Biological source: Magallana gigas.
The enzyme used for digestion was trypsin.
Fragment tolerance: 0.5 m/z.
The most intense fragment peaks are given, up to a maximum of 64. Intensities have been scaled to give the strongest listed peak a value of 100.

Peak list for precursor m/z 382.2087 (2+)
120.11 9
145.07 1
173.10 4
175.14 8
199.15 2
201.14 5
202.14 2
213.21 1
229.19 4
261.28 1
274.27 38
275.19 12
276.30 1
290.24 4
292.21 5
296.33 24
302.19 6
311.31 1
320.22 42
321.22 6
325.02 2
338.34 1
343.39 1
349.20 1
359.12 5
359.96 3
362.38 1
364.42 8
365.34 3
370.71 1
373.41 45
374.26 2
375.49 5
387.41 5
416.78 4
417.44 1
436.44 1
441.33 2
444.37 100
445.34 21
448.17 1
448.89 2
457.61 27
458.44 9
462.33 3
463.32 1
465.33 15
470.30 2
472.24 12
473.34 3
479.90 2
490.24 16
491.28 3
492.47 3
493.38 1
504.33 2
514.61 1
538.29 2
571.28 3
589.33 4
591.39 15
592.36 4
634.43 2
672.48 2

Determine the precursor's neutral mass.
A neutral mass of 762.403 Da follows from (m/z − 1.00728) × 2.

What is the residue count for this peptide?
7 residues.

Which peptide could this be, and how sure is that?
DGFGIVR, probability 99%

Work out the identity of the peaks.
imm(F) (120.11); b2 (173.10); y1 (175.14); y2 (274.27); a3 (292.21); y5^2+ (296.33); b3-H2O (302.19); b3 (320.22); b4-H2O (359.12); prec-H2O^2+ (373.41); y3 (387.41); y4 (444.37); y4 isotope (445.34); b5-H2O (472.24); b5-H2O isotope (473.34); b5 (490.24); b5 isotope (491.28); b6-H2O (571.28); b6 (589.33); y5 (591.39); y5 isotope (592.36)

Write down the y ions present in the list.
y1, y2, y3, y4 and y5.

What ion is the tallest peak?
The peak at m/z 444.37 is y4: the last 4 residues (GIVR), charge 1+.

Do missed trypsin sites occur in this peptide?
The peptide contains none.

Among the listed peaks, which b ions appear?
b2, b3, b5 and b6.